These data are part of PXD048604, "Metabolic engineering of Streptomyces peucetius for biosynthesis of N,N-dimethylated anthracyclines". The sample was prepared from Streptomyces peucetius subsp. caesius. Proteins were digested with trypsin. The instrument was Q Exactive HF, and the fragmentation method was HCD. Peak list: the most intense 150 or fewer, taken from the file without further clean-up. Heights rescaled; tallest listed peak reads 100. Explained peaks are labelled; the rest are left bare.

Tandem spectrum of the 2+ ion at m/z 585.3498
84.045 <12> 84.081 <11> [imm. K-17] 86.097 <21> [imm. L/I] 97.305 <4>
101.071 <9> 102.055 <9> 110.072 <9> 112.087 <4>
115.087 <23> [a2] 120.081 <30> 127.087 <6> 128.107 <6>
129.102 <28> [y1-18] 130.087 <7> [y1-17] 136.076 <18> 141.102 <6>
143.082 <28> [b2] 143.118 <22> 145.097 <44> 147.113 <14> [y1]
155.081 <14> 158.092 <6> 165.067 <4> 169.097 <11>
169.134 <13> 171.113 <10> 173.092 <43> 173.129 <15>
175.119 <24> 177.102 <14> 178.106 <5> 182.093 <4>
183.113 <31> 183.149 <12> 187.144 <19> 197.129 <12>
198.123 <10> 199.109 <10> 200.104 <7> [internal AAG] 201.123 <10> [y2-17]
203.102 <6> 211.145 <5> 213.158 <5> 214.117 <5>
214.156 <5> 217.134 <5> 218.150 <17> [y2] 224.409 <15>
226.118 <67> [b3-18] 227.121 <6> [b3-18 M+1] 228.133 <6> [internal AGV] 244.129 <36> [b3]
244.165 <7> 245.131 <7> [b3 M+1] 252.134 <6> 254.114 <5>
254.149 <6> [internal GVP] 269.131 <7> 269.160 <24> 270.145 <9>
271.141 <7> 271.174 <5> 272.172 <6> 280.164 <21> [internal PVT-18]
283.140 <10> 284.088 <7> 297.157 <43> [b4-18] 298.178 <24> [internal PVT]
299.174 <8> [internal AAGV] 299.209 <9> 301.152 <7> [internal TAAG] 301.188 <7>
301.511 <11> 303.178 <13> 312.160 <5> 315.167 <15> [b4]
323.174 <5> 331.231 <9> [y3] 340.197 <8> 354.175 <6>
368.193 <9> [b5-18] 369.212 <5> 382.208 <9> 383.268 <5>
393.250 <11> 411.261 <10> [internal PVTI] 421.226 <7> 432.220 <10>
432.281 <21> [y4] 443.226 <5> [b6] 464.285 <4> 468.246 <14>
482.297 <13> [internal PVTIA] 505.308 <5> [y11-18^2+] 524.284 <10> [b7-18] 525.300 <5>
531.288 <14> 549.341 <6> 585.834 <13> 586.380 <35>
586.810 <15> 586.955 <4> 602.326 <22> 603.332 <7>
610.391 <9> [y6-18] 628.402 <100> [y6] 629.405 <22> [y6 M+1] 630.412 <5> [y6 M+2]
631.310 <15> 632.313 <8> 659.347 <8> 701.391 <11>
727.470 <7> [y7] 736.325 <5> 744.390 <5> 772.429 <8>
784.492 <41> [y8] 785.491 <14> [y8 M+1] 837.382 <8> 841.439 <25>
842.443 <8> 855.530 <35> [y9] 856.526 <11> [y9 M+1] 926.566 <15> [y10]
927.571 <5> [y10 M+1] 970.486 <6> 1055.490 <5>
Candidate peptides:
- AATAAGVPVTIAK (confidence 99%)
Chemical formula: C52H92N14O16; Monoisotopic mass: 1168.6816 Da; Precursor mass error: +3.0 ppm; Intensity explained: 45%; Bond coverage: 10 of 12; From protein: Phosphocarrier protein HPr (OGH68_27915, A0ABY6IGD8); Position in protein: 25-37; Species: Streptomyces peucetius; Stretches of unproven order: P8-V9
Further peaks fit a co-eluting peptide: VTEPIYSYAK [z=2] - 468.246 y4, 631.310 y5, 744.390 y6, 841.439 y7, 970.486 y8